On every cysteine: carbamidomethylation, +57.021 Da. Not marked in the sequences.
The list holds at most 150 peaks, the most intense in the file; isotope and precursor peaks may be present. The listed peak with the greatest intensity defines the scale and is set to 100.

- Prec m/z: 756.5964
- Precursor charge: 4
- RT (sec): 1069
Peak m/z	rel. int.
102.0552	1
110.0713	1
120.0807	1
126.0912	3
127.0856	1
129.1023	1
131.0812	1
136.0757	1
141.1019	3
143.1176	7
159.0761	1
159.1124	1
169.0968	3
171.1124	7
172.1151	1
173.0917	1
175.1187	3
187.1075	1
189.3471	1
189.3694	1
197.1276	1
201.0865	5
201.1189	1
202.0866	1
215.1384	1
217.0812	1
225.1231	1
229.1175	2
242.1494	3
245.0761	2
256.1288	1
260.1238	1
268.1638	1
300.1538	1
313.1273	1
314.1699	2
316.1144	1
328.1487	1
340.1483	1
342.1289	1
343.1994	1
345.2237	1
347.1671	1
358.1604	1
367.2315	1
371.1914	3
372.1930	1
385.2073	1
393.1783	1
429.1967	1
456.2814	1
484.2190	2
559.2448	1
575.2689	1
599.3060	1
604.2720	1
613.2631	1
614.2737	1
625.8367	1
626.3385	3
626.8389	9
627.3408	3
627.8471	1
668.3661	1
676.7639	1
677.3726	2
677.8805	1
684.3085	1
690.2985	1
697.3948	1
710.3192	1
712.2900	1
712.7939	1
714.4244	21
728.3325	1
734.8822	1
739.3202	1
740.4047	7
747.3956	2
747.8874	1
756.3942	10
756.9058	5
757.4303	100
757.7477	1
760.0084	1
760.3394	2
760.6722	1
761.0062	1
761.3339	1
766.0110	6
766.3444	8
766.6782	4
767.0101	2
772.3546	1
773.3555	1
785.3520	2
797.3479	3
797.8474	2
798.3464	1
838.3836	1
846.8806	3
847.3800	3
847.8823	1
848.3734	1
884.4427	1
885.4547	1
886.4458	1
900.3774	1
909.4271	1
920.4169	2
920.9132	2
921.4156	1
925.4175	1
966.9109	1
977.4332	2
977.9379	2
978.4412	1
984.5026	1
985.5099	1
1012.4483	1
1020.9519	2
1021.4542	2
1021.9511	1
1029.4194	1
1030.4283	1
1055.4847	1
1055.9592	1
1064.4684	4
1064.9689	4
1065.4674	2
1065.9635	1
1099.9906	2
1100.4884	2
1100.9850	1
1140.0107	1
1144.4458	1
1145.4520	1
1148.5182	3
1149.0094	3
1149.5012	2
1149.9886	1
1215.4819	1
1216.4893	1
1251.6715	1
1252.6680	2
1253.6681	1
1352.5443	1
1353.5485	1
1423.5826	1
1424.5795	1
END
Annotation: 175.12 -> y1 | 347.17 -> y3 | 484.22 -> y4 | 613.26 -> y5 | 684.31 -> y6 | 785.35 -> y7 | 393.18 -> y7^2+ | 900.38 -> y8 | 1029.42 -> y9 | 1144.45 -> y10 | 1215.48 -> y11 | 1352.54 -> y12 | 1423.58 -> y13 | 712.29 -> y13^2+ | 797.35 -> y14^2+ | 846.88 -> y15^2+ | 920.42 -> y16^2+ | 977.43 -> y17^2+ | 1020.95 -> y18^2+ | 1064.47 -> y19^2+ | 1099.99 -> y20^2+ | 1148.52 -> y21^2+ | 766.01 -> y21^3+ | 171.11 -> b2 | 242.15 -> b3 | 371.19 -> b4 | 599.31 -> b6 | 1012.45 -> y18-17^2+ | 1055.96 -> y19-17^2+ | 1140.01 -> y21-17^2+ | 143.12 -> a2 | 343.20 -> a4 | 256.13 -> internal-PAS | 300.15 -> internal-VAE | 314.17 -> internal-AEL | 316.11 -> internal-ADE | 340.15 -> internal-ELD-18 | 342.13 -> internal-DEP | 358.16 -> internal-ELD | 429.20 -> internal-AELD | 604.27 -> internal-PASSNF | 102.06 -> imm. E | 110.07 -> imm. H | 120.08 -> imm. F | 126.09 -> imm. K(ac)-17 | 172.12 -> b2 iso1 | 372.19 -> b4 iso1 | 712.79 -> y13^2+ iso1 | 766.34 -> y21^3+ iso1 | 766.68 -> y21^3+ iso2 | 767.01 -> y21^3+ iso3 | 797.85 -> y14^2+ iso1 | 798.35 -> y14^2+ iso2 | 847.38 -> y15^2+ iso1 | 847.88 -> y15^2+ iso2 | 920.91 -> y16^2+ iso1 | 921.42 -> y16^2+ iso2 | 977.94 -> y17^2+ iso1 | 978.44 -> y17^2+ iso2 | 1021.45 -> y18^2+ iso1 | 1021.95 -> y18^2+ iso2 | 1030.43 -> y9 iso1 | 1064.97 -> y19^2+ iso1 | 1065.47 -> y19^2+ iso2 | 1065.96 -> y19^2+ iso3 | 1100.49 -> y20^2+ iso1 | 1100.99 -> y20^2+ iso2 | 1145.45 -> y10 iso1 | 1216.49 -> y11 iso1 | 1353.55 -> y12 iso1 | 1424.58 -> y13 iso1
Peptide matches:
* AVAELDEPASSNFVK[Acetyl]AHADEDTAEHGDR [99%]
Modifications: acetylation on K15
Calculated monoisotopic mass: 3022.3541 Da
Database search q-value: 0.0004
Measured neutral mass: 3022.356 Da
Residues the ladder does not order: A1-V2, L5-D6, G26-D27

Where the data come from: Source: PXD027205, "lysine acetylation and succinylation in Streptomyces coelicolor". The sample is from Streptomyces coelicolor. The peptides result from digestion with trypsin. Run on Q Exactive HF-X, fragmented with HCD.